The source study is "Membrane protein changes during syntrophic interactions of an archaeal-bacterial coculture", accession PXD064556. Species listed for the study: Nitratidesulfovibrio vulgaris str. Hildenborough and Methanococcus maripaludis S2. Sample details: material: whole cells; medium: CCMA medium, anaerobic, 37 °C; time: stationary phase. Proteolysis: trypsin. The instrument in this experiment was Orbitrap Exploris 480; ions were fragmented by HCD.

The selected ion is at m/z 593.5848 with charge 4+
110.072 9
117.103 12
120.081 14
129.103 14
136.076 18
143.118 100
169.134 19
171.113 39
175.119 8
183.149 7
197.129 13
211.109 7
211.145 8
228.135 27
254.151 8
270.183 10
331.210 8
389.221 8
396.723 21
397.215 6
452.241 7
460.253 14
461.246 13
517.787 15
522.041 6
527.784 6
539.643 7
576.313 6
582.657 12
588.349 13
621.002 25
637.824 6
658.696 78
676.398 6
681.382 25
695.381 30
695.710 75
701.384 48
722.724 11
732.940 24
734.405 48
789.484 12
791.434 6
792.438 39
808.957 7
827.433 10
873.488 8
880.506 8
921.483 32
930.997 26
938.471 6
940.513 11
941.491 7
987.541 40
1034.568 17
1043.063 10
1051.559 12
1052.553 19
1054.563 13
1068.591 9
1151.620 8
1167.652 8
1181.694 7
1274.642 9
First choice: GIVQLDEARELIIEGFKEGVR (prob. 99%)
Monoisotopic mass: 2370.2907 Da
Mass error: +8.2 ppm
Backbone bonds with an ion: 13 of 20
Organism: Methanococcus maripaludis
Precursor neutral mass: 2370.310 Da
Order taken from the database: G1-I2, A8-I12, G15-F16, G19-V20
Peak labels: imm F 120.081 | a2 143.118 | b2 171.113 | y1 175.119 | internal-VQ 228.135 | b3 270.183 | y3 331.210 | y7(2+) 396.723 | y8-H2O(2+) 452.241 | y4 460.253 | y8(2+) 461.246 | y9(2+) 517.787 | y14(3+) 539.643 | y15(3+) 582.657 | y5 588.349 | y16(3+) 621.002 | y17(3+) 658.696 | y18(3+) 701.384 | y19(3+) 734.405 | y7 792.438 | y14(2+) 808.957 | y15(2+) 873.488 | y8 921.483 | y16(2+) 930.997 | y17(2+) 987.541 | y9 1034.568 | y18-NH3(2+) 1043.063 | y18(2+) 1051.559